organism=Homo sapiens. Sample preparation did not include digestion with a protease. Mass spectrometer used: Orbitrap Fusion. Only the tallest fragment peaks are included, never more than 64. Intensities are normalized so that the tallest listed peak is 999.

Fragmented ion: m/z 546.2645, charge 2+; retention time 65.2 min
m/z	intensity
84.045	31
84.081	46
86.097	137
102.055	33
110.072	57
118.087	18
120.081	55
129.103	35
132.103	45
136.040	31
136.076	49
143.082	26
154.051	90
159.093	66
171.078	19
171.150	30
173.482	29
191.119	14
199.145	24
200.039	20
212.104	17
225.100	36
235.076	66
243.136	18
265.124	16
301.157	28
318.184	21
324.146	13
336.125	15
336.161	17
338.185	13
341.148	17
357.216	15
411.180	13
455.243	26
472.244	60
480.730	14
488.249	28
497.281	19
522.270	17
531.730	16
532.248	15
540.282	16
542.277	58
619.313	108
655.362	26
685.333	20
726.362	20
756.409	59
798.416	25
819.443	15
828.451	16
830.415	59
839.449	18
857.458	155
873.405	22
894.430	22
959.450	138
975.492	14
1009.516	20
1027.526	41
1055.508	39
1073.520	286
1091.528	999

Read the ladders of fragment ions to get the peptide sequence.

The uncharged mass of the precursor at m/z 546.2645 (2+) is 1090.514 Da.

y-ion ladder, read starting at the C-terminus, from H2O plus a proton (19.018):
y1 132.103: +113.085 = L/I
y2 318.184: +186.081 = W
y3 455.243: +137.059 = H
y4 542.277: +87.034 = S
y5 655.362: +113.085 = L/I
y6 756.409: +101.047 = T
y7 857.458: +101.049 = T
End of the y ladder to MH+: 234.06 = a gap, perhaps C + M, or M(+15.99) + S

b series read N-terminus first; origin at a proton (1.007):
b2 235.076: +234.069 = a gap, perhaps C + M, or M(+15.99) + S
b3 336.125: +101.049 = T

Sequence with mass gaps: [gap 234.069]TTLSHWL. Leu and Ile weigh the same, so both are written L.

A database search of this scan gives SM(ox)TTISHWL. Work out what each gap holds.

SM(ox) accounts for the 234.069 gap (calc. 234.067).
Its calculated mass is 1090.512 Da, and the precursor gives 1090.514.

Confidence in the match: near certain
Peaks accounted for: imm. L/I = 86.097, imm. H = 110.072, y1 = 132.103, imm. W = 159.093, b2-CH4SO = 171.078, b2 = 235.076, y2 = 318.184, b3 = 336.125, int ISH = 338.185, int SHW = 411.180, y3 = 455.243, b5-H2O = 532.248, y4 = 542.277, y5 = 655.362, y6 = 756.409, y7-H2O = 839.449, y7 = 857.458, precursor = 1091.528
Probably co-isolated: KIDDFPNEL (2+), giving b3 = 357.216, b4 = 472.244, b5 = 619.313, b7 = 830.415, b8 = 959.450